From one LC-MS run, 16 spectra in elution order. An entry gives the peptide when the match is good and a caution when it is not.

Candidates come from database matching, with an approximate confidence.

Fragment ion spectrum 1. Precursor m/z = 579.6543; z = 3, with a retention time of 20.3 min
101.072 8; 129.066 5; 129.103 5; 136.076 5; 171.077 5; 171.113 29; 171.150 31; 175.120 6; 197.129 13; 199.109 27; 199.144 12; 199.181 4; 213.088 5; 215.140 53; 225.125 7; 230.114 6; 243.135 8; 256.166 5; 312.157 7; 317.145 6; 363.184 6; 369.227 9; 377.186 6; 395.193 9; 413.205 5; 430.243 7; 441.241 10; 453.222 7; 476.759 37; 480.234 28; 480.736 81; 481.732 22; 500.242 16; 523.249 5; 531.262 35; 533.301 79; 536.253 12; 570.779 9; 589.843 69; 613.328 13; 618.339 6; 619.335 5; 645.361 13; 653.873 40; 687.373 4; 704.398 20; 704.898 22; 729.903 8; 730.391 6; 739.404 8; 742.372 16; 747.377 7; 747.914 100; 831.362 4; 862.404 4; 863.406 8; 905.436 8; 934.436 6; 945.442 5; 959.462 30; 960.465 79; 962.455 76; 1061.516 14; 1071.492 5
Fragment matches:
mz,ion
101.072,imm(Q)
175.120,y1
215.140,a2
225.125,b2-H2O
243.135,b2
312.157,b3-H2O
317.145,int(STQ)
369.227,y3
413.205,b4-H2O
441.241,y8++
476.759,y9++
533.301,y10++
589.843,y11++
645.361,y12-NH3++
653.873,y12++
704.398,y13++
704.898,y13++ isotope
739.404,y14-NH3++
747.914,y14++
Leading candidate: EISTQILAQNGGRPPR
Assignment confidence: firm
Explained intensity: 42% | Bonds covered: 9 of 15

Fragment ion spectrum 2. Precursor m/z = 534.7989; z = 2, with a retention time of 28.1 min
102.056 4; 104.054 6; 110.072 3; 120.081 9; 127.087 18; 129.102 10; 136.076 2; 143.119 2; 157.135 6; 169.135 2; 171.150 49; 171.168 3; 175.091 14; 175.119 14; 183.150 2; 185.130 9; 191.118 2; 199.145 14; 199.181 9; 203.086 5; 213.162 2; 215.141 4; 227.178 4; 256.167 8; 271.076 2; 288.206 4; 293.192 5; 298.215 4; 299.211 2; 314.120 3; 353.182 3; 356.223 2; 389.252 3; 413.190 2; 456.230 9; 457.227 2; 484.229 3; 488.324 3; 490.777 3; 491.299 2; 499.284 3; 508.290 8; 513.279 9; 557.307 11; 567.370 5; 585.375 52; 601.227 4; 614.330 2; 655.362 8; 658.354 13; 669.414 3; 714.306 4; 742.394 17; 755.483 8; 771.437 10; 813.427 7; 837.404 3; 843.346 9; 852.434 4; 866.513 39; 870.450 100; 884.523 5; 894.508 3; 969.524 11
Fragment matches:
mz,ion
120.081,imm(F)
136.076,imm(Y)
171.150,a2
175.119,y1
199.145,b2
256.167,b3
288.206,y2
508.290,y4
655.362,y5
742.394,y6
813.427,y7
852.434,y8-H2O
870.450,y8
969.524,y9
Leading candidate: VVGASFGYLR
Assignment confidence: firm
Explained intensity: 43% | Bonds covered: 8 of 9

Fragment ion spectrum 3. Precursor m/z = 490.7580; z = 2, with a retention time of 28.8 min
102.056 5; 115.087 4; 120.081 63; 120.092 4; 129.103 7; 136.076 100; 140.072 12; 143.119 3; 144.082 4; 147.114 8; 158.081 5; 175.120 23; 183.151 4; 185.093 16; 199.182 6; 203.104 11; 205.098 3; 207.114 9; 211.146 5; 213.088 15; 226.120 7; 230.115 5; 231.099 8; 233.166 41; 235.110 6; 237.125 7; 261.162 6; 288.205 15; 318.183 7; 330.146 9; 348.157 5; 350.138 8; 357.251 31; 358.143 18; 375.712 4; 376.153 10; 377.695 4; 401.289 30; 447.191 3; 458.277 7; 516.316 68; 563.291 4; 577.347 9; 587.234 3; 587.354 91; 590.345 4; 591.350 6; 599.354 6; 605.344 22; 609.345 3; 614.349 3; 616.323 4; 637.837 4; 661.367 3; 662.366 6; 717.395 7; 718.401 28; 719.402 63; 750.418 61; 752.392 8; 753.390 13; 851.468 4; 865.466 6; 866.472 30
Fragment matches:
mz,ion
102.056,a1
136.076,imm(Y)
175.120,y1
203.104,a2
207.114,int(YA-CO)
213.088,b2-H2O
231.099,b2
235.110,int(YA)
288.205,y2
350.138,int(YAD)
375.712,y6++
376.153,b3-H2O
401.289,y3
447.191,b4-H2O
516.316,y4
587.354,y5
750.418,y6
851.468,y7
Leading candidate: ETYADLLR
Assignment confidence: firm
Explained intensity: 47% | Bonds covered: 7 of 7

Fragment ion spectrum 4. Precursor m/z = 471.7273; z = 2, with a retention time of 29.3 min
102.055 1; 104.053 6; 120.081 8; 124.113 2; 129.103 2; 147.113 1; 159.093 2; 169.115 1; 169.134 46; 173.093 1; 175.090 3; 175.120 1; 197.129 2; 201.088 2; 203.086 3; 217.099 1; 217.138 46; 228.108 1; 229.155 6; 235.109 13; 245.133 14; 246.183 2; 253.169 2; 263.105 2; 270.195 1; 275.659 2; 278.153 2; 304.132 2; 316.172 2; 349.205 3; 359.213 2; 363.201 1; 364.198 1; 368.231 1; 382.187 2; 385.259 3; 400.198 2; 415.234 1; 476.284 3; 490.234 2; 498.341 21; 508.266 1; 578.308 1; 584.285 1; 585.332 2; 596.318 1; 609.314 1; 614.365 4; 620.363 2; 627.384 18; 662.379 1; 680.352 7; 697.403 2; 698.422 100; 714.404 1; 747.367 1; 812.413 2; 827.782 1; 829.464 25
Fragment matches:
mz,ion
104.053,imm(M)
120.081,imm(F)
129.103,y1-H2O
147.113,y1
229.155,y2-NH3
235.109,a2
246.183,y2
263.105,b2
359.213,y3-H2O
508.266,y4
609.314,y5
680.352,y6
Leading candidate: DFATMMVK
Assignment confidence: good
Explained intensity: 13% | Bonds covered: 5 of 7

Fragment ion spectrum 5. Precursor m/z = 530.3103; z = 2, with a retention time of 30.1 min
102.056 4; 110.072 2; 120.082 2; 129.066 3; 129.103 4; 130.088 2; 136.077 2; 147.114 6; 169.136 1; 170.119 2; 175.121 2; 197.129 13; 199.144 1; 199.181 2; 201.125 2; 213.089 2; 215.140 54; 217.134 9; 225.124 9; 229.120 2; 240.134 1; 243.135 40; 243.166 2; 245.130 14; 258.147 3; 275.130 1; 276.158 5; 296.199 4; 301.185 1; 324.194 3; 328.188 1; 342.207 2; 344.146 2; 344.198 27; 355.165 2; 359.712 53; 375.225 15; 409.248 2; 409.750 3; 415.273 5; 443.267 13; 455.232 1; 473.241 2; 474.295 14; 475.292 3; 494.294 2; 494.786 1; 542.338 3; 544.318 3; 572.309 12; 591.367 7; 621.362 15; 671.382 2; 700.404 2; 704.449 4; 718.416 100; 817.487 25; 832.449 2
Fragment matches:
mz,ion
102.056,a1
120.082,imm(F)
129.103,y1-H2O
130.088,y1-NH3
147.114,y1
169.136,int(VP-CO)
197.129,int(VP)
199.144,int(VV)
201.125,int(VE-CO)
215.140,a2
217.134,int(PF-CO)
225.124,b2-H2O
229.120,int(VE)
243.135,b2
245.130,int(PF)
258.147,y2-H2O
276.158,y2
324.194,b3-H2O
328.188,int(VVE)
342.207,b3
344.198,int(VPF)
359.712,y6++
375.225,y3
409.248,y7++
443.267,int(VPFV)
474.295,y4
572.309,int(PFVVE)
621.362,y5
700.404,y6-H2O
718.416,y6
817.487,y7
Leading candidate: EIVPFVVEK
Assignment confidence: firm
Explained intensity: 87% | Bonds covered: 7 of 8

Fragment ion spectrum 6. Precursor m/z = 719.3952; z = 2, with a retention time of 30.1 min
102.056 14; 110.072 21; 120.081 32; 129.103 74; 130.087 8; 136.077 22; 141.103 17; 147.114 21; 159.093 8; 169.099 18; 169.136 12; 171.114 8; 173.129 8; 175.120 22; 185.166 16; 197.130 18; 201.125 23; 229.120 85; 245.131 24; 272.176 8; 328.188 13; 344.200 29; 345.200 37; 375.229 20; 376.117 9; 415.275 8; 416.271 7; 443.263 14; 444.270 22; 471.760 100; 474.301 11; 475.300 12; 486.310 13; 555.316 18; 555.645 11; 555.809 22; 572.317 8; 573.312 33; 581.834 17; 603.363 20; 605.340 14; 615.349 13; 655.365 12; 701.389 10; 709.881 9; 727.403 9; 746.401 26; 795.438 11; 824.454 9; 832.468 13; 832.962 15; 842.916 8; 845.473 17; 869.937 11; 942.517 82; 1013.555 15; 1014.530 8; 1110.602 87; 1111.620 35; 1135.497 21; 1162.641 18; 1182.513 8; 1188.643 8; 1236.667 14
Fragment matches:
mz,ion
102.056,imm(E)
175.120,y1
201.125,a2
229.120,b2
328.188,b3
471.760,y8++
486.310,y4
555.809,y10++
605.340,y11++
615.349,y5
746.401,y6
845.473,y7
942.517,y8
1013.555,y9
1110.602,y10
1162.641,b11
Leading candidate: VEVPAPVMEPLTR
Assignment confidence: firm
Explained intensity: 42% | Bonds covered: 10 of 12

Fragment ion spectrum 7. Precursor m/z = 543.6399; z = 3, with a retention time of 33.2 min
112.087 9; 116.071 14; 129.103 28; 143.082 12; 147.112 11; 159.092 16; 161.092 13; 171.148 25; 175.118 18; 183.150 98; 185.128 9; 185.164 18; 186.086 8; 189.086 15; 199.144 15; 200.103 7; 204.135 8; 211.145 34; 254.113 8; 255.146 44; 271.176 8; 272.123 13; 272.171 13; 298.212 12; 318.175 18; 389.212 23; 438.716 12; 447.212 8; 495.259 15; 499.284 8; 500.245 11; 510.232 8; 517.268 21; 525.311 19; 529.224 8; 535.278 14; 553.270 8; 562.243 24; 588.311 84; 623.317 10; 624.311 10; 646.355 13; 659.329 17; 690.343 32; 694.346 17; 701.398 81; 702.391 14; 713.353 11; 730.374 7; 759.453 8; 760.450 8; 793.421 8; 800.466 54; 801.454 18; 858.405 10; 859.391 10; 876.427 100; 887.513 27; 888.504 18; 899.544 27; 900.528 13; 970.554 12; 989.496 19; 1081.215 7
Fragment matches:
mz,ion
129.103,y1-H2O
147.112,y1
161.092,a2
189.086,b2
272.123,b3-H2O
318.175,y3
389.212,y4
500.245,y5-NH3
517.268,y5
529.224,b6-NH3
588.311,y6
659.329,b7
701.398,y7
713.353,b8-NH3
730.374,b8
800.466,y8
899.544,y9
970.554,y10
Leading candidate: STTAANLAVVLAQAGNK
Assignment confidence: firm
Explained intensity: 35% | Bonds covered: 10 of 16

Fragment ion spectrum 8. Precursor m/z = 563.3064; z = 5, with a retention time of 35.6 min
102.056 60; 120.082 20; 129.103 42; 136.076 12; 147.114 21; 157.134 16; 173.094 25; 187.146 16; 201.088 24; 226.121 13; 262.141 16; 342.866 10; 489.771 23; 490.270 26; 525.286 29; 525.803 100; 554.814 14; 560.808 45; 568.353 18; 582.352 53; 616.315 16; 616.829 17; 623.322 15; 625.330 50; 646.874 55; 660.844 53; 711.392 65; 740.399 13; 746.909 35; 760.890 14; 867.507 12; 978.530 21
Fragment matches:
mz,ion
102.056,imm(E)
120.082,imm(F)
129.103,y1-H2O
147.114,y1
157.134,a2
173.094,int(EA-CO)
201.088,int(EA)
226.121,int(PQ)
262.141,y2
489.771,y9++
490.270,y4-H2O
525.286,y10++
525.803,b9++
560.808,y11++
582.352,b10++
616.315,y12-H2O++
625.330,y12++
646.874,b11++
660.844,y13++
711.392,b12++
746.909,b13++
760.890,y15++
978.530,y9
Leading candidate: ALKDQLRPQLEEAAEAAGLGKDFVDK
Assignment confidence: good
Explained intensity: 87% | Bonds covered: 11 of 25

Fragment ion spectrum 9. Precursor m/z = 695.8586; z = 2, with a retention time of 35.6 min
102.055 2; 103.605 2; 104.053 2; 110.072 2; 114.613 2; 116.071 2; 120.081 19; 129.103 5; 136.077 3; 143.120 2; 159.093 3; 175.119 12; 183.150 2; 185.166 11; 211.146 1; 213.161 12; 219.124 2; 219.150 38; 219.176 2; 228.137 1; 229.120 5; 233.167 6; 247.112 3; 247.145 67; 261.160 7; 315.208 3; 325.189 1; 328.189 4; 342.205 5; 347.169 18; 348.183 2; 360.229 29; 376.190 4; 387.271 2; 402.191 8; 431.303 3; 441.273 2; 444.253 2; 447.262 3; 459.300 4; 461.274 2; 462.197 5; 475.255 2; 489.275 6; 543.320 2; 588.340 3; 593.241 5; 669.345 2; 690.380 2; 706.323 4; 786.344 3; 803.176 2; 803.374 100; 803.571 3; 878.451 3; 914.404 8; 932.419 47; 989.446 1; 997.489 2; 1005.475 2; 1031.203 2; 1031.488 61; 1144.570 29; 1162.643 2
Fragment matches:
mz,ion
102.055,imm(E)
104.053,imm(M)
120.081,imm(F)
175.119,y1
183.150,int(PL-CO)
185.166,int(IV-CO)
211.146,int(PL)
213.161,int(IV)
219.150,a2
229.120,int(VE)
233.167,int(FI-CO)
247.145,b2
261.160,int(FI)
342.205,int(IVE)
347.169,y3
360.229,b3
402.191,y7++
431.303,a4
459.300,b4
462.197,y4
489.275,int(FIVE)
588.340,b5
593.241,y5
706.323,y6
786.344,y7-NH3
803.374,y7
914.404,y8-H2O
932.419,y8
1031.488,y9
1144.570,y10
Leading candidate: VFIVEPLMDGDR
Assignment confidence: firm
Explained intensity: 87% | Bonds covered: 9 of 11

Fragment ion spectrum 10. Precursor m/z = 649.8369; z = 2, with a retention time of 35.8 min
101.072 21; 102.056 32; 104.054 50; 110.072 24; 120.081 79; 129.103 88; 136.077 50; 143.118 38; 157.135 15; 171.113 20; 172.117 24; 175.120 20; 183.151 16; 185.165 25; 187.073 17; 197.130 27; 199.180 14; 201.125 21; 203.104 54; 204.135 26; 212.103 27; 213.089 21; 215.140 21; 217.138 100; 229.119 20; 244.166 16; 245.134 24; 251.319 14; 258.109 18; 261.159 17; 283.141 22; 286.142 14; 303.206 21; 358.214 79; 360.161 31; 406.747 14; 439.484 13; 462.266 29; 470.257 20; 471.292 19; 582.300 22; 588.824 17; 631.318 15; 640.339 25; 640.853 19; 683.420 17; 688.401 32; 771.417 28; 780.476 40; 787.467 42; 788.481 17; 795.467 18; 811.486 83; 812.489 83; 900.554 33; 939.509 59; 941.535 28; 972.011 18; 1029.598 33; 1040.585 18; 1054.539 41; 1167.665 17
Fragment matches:
mz,ion
104.054,imm(M)
129.103,y1-H2O
217.138,a2
245.134,b2
261.159,y2
283.141,int(PAN)
358.214,y3
360.161,b3
470.257,y8++
471.292,y4
640.339,y5-NH3
771.417,y6
939.509,y8
1054.539,y9
Leading candidate: MLDPANWLPNK
Assignment confidence: firm
Explained intensity: 32% | Bonds covered: 6 of 10

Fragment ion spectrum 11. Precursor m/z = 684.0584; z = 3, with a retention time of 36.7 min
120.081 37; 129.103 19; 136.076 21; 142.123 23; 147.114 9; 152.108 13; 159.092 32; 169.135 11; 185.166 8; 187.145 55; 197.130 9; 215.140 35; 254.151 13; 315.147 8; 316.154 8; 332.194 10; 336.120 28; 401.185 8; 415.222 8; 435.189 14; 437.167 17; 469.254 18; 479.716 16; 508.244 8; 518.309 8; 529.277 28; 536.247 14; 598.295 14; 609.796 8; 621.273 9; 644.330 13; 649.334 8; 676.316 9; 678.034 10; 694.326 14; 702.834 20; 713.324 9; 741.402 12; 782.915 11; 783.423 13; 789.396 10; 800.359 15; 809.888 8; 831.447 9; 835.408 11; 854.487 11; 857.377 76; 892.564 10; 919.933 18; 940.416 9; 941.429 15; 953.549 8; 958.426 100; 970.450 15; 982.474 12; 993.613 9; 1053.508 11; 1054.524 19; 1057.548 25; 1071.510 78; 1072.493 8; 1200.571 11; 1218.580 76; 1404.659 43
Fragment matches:
mz,ion
129.103,y1-H2O
147.114,y1
215.140,a2
529.277,y9++
741.402,y13++
831.447,y7
892.564,b8
993.613,b9
1057.548,y9
Leading candidate: EIGRIPLLTPEEEIELAK
Assignment confidence: good
Explained intensity: 13% | Bonds covered: 5 of 17

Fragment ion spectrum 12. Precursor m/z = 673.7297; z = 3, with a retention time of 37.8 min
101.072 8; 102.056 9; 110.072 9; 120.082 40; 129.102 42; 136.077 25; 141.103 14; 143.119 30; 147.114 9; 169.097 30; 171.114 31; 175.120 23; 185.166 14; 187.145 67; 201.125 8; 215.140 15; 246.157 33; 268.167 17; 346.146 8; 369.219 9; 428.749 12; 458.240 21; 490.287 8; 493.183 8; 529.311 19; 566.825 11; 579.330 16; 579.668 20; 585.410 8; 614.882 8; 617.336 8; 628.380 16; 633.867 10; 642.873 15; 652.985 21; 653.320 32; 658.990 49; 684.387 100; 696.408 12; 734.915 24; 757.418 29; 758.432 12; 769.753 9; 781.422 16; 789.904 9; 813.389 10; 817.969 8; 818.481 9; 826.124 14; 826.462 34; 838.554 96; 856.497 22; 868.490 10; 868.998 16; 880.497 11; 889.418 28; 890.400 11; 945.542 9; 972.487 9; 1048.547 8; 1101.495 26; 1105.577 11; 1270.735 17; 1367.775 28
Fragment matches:
mz,ion
102.056,imm(E)
120.082,imm(F)
129.102,y1-H2O
143.119,a2
147.114,y1
171.114,b2
268.167,int(PAV)
428.749,y7++
529.311,y4
579.330,y16+++
579.668,y16+++ isotope
628.380,y5
684.387,y12++
734.915,y13++
757.418,y6
856.497,y7
868.490,y16++
868.998,y16++ isotope
1270.735,y11
1367.775,y12
Leading candidate: GLLPAVTPPAFVVEVPREK
Assignment confidence: firm
Explained intensity: 39% | Bonds covered: 10 of 18

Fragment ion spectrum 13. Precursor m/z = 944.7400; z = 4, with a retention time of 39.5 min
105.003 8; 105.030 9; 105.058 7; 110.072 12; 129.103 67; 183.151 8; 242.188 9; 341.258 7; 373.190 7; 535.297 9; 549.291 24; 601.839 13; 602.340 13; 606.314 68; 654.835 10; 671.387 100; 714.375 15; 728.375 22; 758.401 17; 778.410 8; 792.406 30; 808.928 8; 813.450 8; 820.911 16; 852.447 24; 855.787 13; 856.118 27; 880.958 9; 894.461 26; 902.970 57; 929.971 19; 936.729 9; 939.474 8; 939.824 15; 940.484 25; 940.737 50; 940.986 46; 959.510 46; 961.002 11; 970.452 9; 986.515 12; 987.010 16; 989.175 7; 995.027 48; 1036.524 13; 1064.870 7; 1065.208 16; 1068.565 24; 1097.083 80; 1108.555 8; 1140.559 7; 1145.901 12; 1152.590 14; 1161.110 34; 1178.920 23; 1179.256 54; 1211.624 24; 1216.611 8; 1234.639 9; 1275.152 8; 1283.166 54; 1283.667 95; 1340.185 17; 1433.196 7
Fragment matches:
mz,ion
110.072,imm(H)
242.188,b2
341.258,b3
373.190,int(PFQ)
549.291,b9++
601.839,y10++
602.340,y10++ isotope
606.314,b10++
654.835,b11++
671.387,y6
728.375,b12++
758.401,y13++
792.406,b13++
808.928,y14++
813.450,b7
820.911,b14++
852.447,y15++
855.787,y23+++
856.118,y23+++ isotope
894.461,b15++
902.970,y16++
929.971,b16++
939.474,y25+++
940.484,p-NH3++++
940.737,p-NH3++++ isotope
940.986,p-NH3++++ 2nd isotope
959.510,y17++
986.515,b17++
987.010,b17++ isotope
995.027,y18++
1064.870,y28+++
1065.208,y28+++ isotope
1068.565,y19++
1097.083,y20++
1145.901,y30+++
1152.590,y21-NH3++
1161.110,y21++
1178.920,y31+++
1179.256,y31+++ isotope
1211.624,b10
1216.611,y32+++
1234.639,y22++
1283.166,y23++
1283.667,y23++ isotope
1340.185,y24++
Leading candidate: KIVNETQFHNPFQGFALTSTPSEIRFDPLTGQR
Assignment confidence: firm
Explained intensity: 84% | Bonds covered: 20 of 32

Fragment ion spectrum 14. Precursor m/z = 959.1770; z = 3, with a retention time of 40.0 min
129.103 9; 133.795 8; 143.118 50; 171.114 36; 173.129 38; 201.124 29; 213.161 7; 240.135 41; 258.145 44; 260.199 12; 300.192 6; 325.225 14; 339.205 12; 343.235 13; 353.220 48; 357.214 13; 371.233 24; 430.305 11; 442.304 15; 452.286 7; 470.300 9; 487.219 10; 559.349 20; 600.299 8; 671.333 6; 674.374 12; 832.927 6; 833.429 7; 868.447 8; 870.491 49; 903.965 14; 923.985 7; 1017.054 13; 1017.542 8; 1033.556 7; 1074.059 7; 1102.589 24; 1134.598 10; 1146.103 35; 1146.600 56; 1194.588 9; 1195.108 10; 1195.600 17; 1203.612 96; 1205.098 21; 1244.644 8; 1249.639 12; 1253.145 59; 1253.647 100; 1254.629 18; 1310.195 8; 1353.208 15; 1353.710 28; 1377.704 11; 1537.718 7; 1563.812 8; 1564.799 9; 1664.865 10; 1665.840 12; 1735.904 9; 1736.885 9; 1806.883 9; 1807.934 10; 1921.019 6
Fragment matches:
mz,ion
129.103,y1-H2O
143.118,a2
171.114,b2
173.129,int(IS-CO)
201.124,int(IS)
213.161,int(LV)
240.135,b3-H2O
258.145,b3
260.199,y2
300.192,int(SLV)
343.235,a4
353.220,b4-H2O
357.214,int(LAAT)
371.233,b4
430.305,y4
442.304,a5
452.286,b5-H2O
470.300,b5
559.349,y5
674.374,y6
832.927,y15++
833.429,y15++ isotope
868.447,y16++
870.491,y8
903.965,y17++
1017.054,y19++
1033.556,y9
1074.059,y20++
1102.589,y21++
1134.598,y10
1146.103,y22++
1146.600,y22++ isotope
1194.588,y23-H2O++
1195.108,y23-NH3++
1195.600,y23-NH3++ isotope
1203.612,y23++
1244.644,y24-NH3++
1249.639,y11
1253.145,y24++
1253.647,y24++ isotope
1353.208,y26++
1353.710,y26++ isotope
1377.704,y12
1563.812,y14
1664.865,y15
1735.904,y16
1806.883,y17
Leading candidate: GISLVDSGNLLAATADKDTYPVDEGLIK
Assignment confidence: firm
Explained intensity: 86% | Bonds covered: 21 of 27

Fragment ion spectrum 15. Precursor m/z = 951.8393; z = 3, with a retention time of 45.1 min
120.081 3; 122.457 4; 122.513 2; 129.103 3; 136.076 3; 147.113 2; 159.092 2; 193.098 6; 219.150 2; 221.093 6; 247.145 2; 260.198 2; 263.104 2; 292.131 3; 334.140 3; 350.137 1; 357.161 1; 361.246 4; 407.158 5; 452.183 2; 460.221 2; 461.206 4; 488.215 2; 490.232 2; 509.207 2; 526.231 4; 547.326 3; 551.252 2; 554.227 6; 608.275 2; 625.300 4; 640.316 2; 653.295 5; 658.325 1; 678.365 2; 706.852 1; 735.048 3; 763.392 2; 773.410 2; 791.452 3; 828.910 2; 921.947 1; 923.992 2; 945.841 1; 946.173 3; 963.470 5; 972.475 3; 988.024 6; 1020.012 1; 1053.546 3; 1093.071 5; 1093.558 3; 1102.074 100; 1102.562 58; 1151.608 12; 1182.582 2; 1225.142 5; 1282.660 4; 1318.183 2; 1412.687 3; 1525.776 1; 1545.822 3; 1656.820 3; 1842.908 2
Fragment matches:
mz,ion
120.081,imm(F)
129.103,y1-H2O
147.113,y1
260.198,y2
945.841,p-H2O+++
946.173,p-NH3+++
1182.582,y10
Leading candidate: EVKDKIFDLVVEKQSIDVMDDFLK
Assignment confidence: tentative
Apparently also in the isolation window: GYADFVPMGASTIPLRGSEDIMWTIK, charge 3, m/z 952.48; its peaks: b2 221.093, b3 292.131, y3 361.246, b4 407.158, y4 547.326, b5 554.227, b6 653.295, y5 678.365, y6 791.452

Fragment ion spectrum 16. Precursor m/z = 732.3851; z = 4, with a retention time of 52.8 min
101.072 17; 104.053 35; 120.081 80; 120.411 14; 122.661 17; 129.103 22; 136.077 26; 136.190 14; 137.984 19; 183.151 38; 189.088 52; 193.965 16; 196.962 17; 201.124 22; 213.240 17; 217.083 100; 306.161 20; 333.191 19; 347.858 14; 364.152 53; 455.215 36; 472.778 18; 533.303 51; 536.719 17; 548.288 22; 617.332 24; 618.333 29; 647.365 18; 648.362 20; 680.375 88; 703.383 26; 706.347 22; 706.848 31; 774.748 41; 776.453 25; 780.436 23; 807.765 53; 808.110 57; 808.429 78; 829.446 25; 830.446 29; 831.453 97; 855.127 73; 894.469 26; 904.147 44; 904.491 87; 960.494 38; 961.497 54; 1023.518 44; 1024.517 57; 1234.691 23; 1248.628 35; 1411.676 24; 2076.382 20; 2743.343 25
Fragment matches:
mz,ion
101.072,imm(Q)
104.053,imm(M)
120.081,imm(F)
136.077,imm(Y)
189.088,a2
201.124,int(VT)
217.083,b2
306.161,y2
364.152,b3
548.288,y4
647.365,y5
703.383,y17+++
706.347,y11++
706.848,y11++ isotope
774.748,y19+++
807.765,y20+++
831.453,b22+++
855.127,y22+++
904.147,y23+++
1248.628,y10
1411.676,y11
Leading candidate: SEFAAVVDRVQVTIYTDEQKVLEMR
Assignment confidence: good
Explained intensity: 45% | Bonds covered: 11 of 24
Apparently also in the isolation window: DIDKPFLMPIEDVFSITGR, charge 3, m/z 731.72; its peaks: y3 333.191, y5 533.303, y6 680.375, b7 829.446, y8 894.469, b8 960.494, y9 1023.518

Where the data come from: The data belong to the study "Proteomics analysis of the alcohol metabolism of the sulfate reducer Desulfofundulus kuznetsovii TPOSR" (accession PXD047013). Organism: Desulfofundulus sp. TPOSR. The sample: strain: TPOSR (DSM 110707); genome: GCF_011393055.1; material: cells; treatment: lactate (20 mM) as electron donor; time: mid-exponential phase. Digestion: trypsin. Instrument = Orbitrap Exploris 480; fragmentation = HCD.